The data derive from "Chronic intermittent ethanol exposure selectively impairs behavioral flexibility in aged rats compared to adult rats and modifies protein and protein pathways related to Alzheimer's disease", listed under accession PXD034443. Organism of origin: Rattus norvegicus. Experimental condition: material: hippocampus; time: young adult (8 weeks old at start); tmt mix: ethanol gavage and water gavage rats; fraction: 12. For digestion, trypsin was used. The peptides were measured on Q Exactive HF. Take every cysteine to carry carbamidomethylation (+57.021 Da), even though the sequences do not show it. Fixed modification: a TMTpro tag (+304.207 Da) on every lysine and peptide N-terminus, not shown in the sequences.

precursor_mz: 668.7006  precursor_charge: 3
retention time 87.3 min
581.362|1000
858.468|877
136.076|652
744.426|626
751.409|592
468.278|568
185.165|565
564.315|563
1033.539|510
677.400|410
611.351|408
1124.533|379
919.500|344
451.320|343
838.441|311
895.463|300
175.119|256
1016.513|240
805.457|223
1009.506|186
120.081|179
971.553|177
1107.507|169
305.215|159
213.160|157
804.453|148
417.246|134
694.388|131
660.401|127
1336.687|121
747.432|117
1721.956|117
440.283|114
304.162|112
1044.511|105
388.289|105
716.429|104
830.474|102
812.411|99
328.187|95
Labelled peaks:
175.119  y1 +R
304.162  y2 +E
417.246  y3 +I
564.315  y4 +F
677.400  y5 +I
805.457  y6 +Q
919.500  y7 +N
1033.539  y8 +N
468.278  b1 +Y
581.362  b2 +L
744.426  b3 +Y
858.468  b4 +N
971.553  b5 +L
1016.513  y8-NH3
440.283  a1
716.429  a3
830.474  a4
120.081  imm F
136.076  imm Y
305.215  intact tag
Possible peptides:
1. YLYNLNNQIFIER (99%)
Mods: only the fixed ones | Chemical formula: C87[13C]7H143N21[15N]2O25 | Monoisotopic mass: 2003.0801 Da | Explained intensity: 62% | Bond coverage: 12 of 12 | Taxon: Rattus norvegicus | Order not shown by the fragments: none